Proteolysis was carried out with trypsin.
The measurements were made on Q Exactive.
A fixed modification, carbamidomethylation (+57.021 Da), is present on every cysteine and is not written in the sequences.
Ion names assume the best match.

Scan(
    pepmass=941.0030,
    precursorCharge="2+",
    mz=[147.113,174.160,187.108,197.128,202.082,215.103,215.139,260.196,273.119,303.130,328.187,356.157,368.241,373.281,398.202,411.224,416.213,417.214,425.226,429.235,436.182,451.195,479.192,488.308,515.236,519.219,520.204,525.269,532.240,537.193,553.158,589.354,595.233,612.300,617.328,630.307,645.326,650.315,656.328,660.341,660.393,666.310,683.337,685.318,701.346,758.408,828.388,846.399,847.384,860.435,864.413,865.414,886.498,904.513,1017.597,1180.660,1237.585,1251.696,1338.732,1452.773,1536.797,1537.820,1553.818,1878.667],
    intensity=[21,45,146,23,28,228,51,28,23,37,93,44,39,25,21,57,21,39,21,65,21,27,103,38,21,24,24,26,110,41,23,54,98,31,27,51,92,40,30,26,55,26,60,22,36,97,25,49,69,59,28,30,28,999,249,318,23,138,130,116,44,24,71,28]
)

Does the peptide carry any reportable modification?
No, none to report.

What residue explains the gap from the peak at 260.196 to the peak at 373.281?
Gap 113.085: leucine or isoleucine (L/I), residue mass 113.084.

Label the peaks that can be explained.
147.11	y1
260.20	y2
373.28	y3
488.31	y4
589.35	y5
660.39	y6
904.51	y8
1017.60	y9
1180.66	y10
1251.70	y11
1338.73	y12
1452.77	y13
1553.82	y14
215.10	b2
328.19	b3
429.24	b4
630.31	b6
701.35	b7
864.41	b8
886.50	y8-H2O
1536.80	y14-NH3
411.22	b4-H2O
525.27	b5-H2O
612.30	b6-H2O
683.34	b7-H2O
846.40	b8-H2O
847.38	b8-NH3
187.11	a2
197.13	internal LT-H2O
202.08	internal NS
215.14	internal LT
273.12	internal NSA
303.13	internal TNS
416.21	internal LTNS
417.21	internal PFAT
436.18	internal NSAY
532.24	internal PFATD
645.33	internal PFATDL
865.41	b8 isotope

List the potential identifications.
DVLTNSAYIPFATDLIK (99%)

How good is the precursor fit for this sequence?
Theoretical m/z = 941.0038, thus error = -0.9 ppm.

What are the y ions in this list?
y1, y2, y3, y4, y5, y6, y8, y9, y10, y11, y12, y13 and y14.